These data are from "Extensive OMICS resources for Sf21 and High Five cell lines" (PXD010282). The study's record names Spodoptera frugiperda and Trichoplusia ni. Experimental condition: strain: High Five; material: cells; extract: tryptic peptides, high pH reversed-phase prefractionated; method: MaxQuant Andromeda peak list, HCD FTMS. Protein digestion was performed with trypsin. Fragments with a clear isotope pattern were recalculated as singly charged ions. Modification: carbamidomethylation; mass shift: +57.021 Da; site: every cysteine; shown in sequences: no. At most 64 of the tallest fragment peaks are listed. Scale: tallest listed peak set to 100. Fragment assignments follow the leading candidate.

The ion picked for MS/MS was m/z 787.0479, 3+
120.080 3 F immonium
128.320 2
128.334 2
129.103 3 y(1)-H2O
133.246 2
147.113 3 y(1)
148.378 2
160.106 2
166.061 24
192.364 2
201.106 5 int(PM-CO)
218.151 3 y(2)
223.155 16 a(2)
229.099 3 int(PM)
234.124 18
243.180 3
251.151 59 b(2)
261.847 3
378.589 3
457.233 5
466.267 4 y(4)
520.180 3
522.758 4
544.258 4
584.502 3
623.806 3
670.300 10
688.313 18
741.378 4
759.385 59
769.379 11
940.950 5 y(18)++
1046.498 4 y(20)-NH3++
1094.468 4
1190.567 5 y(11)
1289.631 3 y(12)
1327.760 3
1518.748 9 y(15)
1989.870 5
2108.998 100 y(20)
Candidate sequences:
1. LHPMSQFSAAVTALNSESTFAK with a sodium ion in place of a proton (+21.982 Da); the site is not settled | 0.40
Observed mass: 2358.122 Da